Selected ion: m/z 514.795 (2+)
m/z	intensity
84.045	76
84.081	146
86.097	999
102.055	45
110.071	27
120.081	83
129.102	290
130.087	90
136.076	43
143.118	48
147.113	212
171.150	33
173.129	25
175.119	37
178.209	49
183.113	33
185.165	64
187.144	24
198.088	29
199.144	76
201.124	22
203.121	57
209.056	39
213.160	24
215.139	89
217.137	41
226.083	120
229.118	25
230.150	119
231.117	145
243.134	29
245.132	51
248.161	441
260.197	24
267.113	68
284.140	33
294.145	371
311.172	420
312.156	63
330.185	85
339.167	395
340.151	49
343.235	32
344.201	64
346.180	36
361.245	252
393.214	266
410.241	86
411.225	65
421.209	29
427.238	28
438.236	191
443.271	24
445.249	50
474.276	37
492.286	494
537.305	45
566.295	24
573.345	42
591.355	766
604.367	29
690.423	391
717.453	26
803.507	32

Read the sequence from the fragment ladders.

Taking the precursor at m/z 514.795 with its charge of 2+, we get a neutral mass of 1027.575 Da.

y ladder as read from the C-terminus, with water plus a proton (19.018) as the base:
y1 147.113: +128.095 = K
y2 248.161: +101.048 = T
y3 361.245: +113.084 = L/I
y4 492.286: +131.041 = M
y5 591.355: +99.069 = V
y6 690.423: +99.068 = V
y7 803.507: +113.084 = L/I
Subtract the last y ion from the whole peptide (MH+): 225.08 = an unassigned stretch

With a proton (1.007) as the starting point, the b ladder from the N-terminus reads:
b(n) 226.083: +225.076 = an unassigned stretch
b(n) 339.167: +113.084 = L/I
b(n) 438.236: +99.069 = V
b(n) 537.305: +99.069 = V

The steps fix [gap 225.076]LVVMLTK, where a mass stands for residues that they leave open. Mass does not tell L from I, so L stands for either.

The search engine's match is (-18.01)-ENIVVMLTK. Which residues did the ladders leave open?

- (-18.01)-EN: calculated 225.075, observed 225.076
Calculated mass 1027.574 Da; observed 1027.575 Da.

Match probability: 0.99
Peak annotations: a1 = 84.05 | imm K-NH3 = 84.08 | imm L/I = 86.10 | imm E = 102.06 | y1-H2O = 129.10 | y1-NH3 = 130.09 | y1 = 147.11 | int. VV-CO = 171.15 | int. IV-CO = 185.17 | int. LT-CO = 187.14 | a2 = 198.09 | int. VV = 199.14 | int. VM-CO = 203.12 | b2-NH3 = 209.06 | int. IV = 213.16 | int. LT = 215.14 | int. ML-CO = 217.14 | b2 = 226.08 | y2-H2O = 230.15 | int. VM = 231.12 | int. ML = 245.13 | y2 = 248.16 | a3 = 311.17 | int. VVM = 330.19 | b3 = 339.17 | y3-H2O = 343.24 | int. VML = 344.20 | int. MLT = 346.18 | y3 = 361.25 | a4 = 410.24 | b4-NH3 = 421.21 | b4 = 438.24 | int. IVVM = 443.27 | int. VMLT = 445.25 | y4-H2O = 474.28 | y4 = 492.29 | b5 = 537.31 | y5-H2O = 573.35 | y5 = 591.36 | y6 = 690.42 | y7 = 803.51